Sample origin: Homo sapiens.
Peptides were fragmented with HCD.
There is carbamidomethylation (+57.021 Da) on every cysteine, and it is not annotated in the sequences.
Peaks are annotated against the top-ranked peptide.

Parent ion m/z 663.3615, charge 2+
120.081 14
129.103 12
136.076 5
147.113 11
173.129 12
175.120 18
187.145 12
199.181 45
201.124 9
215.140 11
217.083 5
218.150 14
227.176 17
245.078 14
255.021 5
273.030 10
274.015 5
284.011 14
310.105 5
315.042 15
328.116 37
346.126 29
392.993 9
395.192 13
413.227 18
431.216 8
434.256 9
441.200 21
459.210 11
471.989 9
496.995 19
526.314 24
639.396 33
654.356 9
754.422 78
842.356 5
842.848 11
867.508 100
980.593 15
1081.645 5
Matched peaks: 175.120 (y_1 +R); 413.227 (y_3 +TH); 526.314 (y_4 +I); 639.396 (y_5 +I); 754.422 (y_6 +D); 867.508 (y_7 +I); 434.256 (y_7 2+); 980.593 (y_8 +I); 1081.645 (y_9 +T); 245.078 (b_2 +ED); 346.126 (b_3 +T); 459.210 (b_4 +I); 328.116 (b_3-H2O); 441.200 (b_4-H2O); 217.083 (a_2); 431.216 (a_4); 654.356 (prec-H2O 2+); 187.145 (TI-CO internal); 199.181 (II-CO internal); 215.140 (TI internal); 227.176 (II internal)
Top candidate: EDTIIDIITHR (99%)
Chemical formula: C57H96N16O20 | Share of listed intensity explained: 73% | Taxon: Homo sapiens | Measured neutral mass: 1324.708 Da | Stretches of unproven order: E1-D2, T9-H10